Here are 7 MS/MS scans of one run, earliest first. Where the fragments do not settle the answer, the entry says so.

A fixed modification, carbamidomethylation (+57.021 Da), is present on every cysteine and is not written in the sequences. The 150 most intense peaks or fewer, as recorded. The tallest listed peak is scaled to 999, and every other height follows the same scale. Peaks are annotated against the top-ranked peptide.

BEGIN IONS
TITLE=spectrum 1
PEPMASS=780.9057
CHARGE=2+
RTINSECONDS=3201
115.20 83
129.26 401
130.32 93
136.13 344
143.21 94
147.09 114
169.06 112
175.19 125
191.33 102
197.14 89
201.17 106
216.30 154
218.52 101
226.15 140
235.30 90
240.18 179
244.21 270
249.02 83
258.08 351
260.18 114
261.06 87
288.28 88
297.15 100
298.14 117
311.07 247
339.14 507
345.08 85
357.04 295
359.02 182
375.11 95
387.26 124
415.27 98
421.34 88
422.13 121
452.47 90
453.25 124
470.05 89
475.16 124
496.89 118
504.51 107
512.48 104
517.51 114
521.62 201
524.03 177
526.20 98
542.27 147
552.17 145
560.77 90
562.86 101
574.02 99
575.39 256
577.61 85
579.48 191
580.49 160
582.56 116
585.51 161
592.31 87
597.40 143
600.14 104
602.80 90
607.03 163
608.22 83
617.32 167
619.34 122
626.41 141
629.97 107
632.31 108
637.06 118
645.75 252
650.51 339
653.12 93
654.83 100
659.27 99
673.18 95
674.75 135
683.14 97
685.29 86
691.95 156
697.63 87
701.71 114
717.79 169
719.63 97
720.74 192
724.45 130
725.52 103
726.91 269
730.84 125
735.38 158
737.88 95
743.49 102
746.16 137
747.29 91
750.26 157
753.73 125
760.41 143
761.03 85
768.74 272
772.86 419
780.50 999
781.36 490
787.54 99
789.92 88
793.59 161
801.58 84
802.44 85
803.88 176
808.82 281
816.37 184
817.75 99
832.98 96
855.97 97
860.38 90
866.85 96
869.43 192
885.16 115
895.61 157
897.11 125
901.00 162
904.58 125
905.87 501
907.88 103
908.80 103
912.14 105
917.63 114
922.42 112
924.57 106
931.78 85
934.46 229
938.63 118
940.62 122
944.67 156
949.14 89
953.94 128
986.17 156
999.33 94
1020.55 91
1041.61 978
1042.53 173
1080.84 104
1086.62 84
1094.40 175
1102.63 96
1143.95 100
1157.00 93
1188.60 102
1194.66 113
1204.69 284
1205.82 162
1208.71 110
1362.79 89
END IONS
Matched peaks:
175.19: y1
288.28: y2
575.39: y5
816.37: y7
944.67: y8
1041.61: y9
1204.69: y10
258.08: b2
357.04: b3
617.32: b5
240.18: b2-H2O
339.14: b3-H2O
772.86: p-NH3++
136.13: imm Y
1042.53: y9 isotope
1205.82: y10 isotope
First choice: EQVYPQLQGTEIR
Confidence: 0.70
Runners-up: something unlisted (0.30)

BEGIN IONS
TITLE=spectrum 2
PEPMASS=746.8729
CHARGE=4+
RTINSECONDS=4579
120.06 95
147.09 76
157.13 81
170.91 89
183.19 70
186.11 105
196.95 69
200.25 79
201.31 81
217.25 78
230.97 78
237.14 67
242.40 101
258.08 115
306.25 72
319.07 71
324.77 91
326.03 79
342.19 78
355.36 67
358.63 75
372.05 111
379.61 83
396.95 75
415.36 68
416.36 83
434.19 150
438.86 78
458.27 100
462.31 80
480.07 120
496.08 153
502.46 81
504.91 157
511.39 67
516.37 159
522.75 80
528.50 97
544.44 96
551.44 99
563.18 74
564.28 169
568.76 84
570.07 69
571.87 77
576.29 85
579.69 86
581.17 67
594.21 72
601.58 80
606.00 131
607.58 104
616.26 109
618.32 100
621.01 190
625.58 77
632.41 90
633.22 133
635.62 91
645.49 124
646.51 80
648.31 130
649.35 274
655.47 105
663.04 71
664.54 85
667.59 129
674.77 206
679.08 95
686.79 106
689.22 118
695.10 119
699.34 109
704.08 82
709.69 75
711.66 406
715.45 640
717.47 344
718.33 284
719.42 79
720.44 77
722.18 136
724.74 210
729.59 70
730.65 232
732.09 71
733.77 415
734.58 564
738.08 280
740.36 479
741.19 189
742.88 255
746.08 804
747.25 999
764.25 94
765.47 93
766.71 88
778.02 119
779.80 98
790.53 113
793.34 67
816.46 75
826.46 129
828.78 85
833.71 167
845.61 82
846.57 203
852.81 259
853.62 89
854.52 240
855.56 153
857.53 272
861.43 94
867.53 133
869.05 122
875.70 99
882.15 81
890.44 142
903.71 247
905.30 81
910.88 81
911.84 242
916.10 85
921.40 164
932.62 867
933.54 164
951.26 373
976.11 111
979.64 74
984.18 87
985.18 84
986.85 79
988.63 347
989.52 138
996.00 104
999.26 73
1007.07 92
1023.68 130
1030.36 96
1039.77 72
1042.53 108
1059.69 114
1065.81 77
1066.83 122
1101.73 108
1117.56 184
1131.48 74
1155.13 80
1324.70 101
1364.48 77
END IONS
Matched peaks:
618.32: y5
715.45: y6
816.46: y7
648.31: b5
1101.73: b9
733.77: b12++
790.53: b13++
854.52: b15++
932.62: b17++
551.44: b9++ or b14+++
First choice: RYVNDVPWAHLDIAGVGMSSTPSEINR
Confidence: 0.80
Runners-up: something unlisted (0.20)

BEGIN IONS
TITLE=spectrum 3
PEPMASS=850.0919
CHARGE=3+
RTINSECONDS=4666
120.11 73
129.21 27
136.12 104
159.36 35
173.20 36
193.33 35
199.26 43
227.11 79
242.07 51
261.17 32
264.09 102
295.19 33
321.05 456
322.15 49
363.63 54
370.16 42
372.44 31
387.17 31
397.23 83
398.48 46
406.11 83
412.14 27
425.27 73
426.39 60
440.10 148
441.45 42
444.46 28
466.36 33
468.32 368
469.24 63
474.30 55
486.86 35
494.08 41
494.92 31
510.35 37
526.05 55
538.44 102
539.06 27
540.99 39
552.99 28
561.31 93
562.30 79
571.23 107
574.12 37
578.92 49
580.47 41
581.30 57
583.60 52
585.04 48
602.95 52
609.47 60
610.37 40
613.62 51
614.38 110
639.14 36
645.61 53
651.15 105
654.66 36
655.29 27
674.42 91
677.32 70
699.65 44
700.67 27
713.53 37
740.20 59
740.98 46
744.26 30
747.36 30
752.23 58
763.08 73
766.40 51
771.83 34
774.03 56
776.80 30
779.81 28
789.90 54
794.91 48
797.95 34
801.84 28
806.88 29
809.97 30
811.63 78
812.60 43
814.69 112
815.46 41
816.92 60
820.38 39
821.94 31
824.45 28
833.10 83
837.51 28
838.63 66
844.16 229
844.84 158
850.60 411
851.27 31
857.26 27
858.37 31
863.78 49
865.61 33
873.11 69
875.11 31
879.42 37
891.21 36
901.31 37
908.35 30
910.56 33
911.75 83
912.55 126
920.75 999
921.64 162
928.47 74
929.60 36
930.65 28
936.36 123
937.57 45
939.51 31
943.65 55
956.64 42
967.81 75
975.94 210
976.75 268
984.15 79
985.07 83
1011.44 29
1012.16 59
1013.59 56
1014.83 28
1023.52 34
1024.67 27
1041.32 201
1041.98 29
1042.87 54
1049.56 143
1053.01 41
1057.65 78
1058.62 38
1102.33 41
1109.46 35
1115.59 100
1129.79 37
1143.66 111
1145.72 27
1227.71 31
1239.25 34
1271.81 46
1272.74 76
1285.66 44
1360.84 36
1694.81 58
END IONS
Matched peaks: none
First choice: no confident match

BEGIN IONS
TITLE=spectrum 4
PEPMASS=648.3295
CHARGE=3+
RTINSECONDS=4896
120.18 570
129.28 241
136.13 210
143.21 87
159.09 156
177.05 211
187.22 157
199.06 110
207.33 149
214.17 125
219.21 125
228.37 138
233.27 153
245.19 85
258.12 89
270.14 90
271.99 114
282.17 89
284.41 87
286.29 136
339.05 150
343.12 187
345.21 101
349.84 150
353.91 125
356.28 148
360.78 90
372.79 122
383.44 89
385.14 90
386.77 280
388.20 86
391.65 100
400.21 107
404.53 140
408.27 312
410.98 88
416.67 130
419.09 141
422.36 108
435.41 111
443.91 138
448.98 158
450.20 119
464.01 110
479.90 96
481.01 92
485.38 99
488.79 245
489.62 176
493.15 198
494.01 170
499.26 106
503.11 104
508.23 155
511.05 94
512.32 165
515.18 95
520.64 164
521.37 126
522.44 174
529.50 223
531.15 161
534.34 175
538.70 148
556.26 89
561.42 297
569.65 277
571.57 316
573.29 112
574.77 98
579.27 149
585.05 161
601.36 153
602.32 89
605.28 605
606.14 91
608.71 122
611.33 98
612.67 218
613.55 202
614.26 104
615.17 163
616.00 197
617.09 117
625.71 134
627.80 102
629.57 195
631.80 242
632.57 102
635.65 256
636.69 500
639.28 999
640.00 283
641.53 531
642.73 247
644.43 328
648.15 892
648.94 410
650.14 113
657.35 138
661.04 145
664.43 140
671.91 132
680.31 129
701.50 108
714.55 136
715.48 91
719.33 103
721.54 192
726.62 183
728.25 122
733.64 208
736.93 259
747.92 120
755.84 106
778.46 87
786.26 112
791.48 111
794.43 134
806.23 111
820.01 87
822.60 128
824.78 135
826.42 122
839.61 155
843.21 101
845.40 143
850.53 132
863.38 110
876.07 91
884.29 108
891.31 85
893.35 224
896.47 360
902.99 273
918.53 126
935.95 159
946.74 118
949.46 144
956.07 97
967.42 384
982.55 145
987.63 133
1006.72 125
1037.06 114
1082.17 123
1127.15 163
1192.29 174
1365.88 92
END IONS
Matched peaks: none
First choice: unknown

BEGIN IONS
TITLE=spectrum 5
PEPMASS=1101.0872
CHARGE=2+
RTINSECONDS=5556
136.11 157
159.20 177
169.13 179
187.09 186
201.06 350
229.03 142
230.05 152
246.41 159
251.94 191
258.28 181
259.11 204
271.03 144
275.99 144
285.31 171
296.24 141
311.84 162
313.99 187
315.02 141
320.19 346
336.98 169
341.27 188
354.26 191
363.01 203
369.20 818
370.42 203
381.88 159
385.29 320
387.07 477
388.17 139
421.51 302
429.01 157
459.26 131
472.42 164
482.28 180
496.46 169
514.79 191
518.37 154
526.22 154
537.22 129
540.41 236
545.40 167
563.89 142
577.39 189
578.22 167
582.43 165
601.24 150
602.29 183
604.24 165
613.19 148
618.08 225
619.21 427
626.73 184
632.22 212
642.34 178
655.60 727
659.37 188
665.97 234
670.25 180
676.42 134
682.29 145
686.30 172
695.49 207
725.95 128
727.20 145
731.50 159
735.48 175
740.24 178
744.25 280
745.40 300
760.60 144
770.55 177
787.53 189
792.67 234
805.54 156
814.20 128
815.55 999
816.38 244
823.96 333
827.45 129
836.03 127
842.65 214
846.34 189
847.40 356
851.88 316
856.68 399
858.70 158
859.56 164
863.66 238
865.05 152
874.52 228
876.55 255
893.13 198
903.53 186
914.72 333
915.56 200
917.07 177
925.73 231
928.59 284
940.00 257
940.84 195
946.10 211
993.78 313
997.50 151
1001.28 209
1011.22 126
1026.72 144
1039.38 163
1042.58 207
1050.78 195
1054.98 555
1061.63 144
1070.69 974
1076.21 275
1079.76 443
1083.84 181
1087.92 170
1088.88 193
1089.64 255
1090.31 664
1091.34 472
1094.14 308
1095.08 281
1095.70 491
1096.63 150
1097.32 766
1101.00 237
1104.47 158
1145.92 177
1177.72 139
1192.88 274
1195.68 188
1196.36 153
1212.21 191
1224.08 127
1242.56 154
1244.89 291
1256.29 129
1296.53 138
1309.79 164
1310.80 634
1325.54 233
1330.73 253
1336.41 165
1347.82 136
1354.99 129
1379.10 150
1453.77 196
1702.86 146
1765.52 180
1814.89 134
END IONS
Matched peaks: none
First choice: no reliable match

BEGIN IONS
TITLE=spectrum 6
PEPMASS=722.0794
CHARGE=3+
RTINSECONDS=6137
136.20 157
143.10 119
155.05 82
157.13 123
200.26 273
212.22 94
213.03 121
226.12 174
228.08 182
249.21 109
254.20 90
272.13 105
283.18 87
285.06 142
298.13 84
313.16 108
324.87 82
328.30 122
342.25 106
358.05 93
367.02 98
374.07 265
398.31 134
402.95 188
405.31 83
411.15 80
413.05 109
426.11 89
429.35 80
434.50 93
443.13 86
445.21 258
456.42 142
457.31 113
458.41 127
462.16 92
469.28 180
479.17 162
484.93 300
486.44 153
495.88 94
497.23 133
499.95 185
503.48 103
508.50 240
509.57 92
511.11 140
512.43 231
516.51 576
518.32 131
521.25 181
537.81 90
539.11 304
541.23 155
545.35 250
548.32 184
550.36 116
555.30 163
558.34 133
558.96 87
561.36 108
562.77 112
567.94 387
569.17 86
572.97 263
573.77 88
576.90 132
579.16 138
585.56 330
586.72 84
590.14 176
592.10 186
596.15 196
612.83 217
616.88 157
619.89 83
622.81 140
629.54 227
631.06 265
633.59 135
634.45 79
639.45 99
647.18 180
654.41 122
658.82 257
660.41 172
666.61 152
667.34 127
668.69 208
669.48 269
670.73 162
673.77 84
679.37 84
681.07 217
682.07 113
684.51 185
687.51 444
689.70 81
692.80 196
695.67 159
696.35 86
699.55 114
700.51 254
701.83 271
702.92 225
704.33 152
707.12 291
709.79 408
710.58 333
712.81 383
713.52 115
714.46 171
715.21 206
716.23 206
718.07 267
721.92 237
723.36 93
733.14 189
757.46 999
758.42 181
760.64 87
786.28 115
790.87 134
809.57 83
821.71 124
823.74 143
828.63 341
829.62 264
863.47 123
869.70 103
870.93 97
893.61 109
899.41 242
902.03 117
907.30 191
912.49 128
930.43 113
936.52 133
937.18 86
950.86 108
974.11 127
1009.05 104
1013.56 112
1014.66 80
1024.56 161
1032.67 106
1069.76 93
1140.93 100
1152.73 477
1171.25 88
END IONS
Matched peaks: none
First choice: unassigned

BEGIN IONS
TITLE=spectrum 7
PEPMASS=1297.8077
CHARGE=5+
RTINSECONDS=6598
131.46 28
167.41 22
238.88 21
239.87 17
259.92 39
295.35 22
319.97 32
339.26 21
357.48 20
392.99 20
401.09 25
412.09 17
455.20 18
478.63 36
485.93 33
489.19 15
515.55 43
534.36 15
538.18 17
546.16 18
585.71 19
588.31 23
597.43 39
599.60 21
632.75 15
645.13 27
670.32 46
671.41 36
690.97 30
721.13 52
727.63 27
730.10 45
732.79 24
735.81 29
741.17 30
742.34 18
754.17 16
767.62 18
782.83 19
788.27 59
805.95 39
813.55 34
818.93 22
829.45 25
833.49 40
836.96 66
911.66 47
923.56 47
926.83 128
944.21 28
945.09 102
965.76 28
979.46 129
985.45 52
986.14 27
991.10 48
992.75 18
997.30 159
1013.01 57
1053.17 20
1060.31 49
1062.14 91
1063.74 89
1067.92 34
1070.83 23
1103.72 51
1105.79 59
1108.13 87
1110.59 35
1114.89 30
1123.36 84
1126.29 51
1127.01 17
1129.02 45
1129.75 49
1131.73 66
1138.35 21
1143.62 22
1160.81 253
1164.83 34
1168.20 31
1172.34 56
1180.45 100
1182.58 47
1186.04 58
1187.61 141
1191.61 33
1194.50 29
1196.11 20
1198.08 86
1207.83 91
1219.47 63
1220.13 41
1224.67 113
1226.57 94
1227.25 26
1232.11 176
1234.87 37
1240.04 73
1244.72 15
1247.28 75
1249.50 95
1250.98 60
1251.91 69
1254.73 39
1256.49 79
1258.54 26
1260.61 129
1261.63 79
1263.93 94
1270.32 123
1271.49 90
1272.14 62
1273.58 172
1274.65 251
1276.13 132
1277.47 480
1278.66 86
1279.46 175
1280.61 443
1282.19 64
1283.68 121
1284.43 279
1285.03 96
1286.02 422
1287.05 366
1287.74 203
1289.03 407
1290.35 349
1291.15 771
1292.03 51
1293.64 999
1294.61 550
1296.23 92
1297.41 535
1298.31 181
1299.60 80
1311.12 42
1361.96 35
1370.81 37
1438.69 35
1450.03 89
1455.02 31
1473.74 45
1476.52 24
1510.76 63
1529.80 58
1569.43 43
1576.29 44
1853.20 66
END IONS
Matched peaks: none
First choice: not identified

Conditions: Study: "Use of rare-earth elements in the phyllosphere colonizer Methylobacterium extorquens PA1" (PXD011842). The sample derives from Methylorubrum extorquens PA1. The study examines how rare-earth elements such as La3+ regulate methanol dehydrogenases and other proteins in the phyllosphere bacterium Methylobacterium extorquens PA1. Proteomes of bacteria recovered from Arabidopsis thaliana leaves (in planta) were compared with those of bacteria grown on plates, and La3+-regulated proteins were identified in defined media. The sample: strain: PA1; material: bacterial cells; setting: in planta (Arabidopsis thaliana phyllosphere). Proteolysis: trypsin. Spectra were acquired by HCD fragmentation; the instrument was Orbitrap Fusion. Fragment m/z values are accurate only to about 0.5.